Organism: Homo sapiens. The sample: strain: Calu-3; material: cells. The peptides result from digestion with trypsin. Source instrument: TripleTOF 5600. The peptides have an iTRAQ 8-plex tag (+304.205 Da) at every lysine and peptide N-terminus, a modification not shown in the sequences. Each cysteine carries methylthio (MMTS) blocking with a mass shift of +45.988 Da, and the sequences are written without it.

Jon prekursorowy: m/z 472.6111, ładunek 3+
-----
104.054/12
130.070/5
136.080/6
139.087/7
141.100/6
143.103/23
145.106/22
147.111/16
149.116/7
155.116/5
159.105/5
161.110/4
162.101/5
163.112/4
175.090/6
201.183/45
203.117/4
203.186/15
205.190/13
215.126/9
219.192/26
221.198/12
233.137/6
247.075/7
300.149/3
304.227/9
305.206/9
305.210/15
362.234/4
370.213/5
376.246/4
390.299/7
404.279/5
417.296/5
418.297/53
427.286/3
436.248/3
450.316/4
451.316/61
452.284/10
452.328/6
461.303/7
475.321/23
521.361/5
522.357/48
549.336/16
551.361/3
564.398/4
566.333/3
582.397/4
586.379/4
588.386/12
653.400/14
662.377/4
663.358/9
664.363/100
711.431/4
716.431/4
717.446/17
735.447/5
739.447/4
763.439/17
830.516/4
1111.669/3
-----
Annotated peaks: {"104.054": "Imm-M", "247.075": "int(MD)", "305.210": "cleaved tag", "390.299": "a1", "418.297": "b1", "451.316": "y1", "522.357": "y2", "549.336": "b2", "653.400": "y3", "664.363": "b3", "735.447": "y4-NH3", "763.439": "b4"}
Sequence: LMDVMAK - 99%
Modifications: only the fixed ones; Elemental formula: C48[13C]14H110N14[15N]2O16S2; Calculated mass: 1414.8138 Da; Backbone bonds with an ion: 6 of 6; Source protein: Splicing factor 3A subunit 3 (SF3A3, Q12874); Protein positions: 18-24; Organism: Homo sapiens; Measured neutral mass: 1414.811 Da